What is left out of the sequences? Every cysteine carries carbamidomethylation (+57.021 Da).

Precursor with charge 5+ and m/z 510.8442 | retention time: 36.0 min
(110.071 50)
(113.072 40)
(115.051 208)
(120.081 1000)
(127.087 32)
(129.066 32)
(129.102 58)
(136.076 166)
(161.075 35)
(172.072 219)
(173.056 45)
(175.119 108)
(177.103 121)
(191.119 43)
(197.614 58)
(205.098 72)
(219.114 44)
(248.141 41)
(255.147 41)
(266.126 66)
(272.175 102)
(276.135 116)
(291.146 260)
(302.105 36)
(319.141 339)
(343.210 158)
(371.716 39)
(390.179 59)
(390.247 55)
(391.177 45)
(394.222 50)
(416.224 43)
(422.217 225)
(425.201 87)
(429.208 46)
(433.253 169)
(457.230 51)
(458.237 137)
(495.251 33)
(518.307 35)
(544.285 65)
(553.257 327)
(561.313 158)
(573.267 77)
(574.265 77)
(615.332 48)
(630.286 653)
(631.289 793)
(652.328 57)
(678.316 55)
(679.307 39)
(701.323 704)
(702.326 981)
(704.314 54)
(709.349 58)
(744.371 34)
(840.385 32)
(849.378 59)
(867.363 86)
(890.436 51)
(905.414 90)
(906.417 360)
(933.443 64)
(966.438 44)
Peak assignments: nothing assigned
Shortlist: no peptide assigned
Measured neutral mass: 2549.185 Da

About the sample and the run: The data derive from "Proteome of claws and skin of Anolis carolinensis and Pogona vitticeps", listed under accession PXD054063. The study covers Anolis carolinensis and Pogona vitticeps. Sample details: material: back skin. The proteins underwent trypsin digestion. Spectra from Orbitrap Exploris 480, fragmentation method HCD.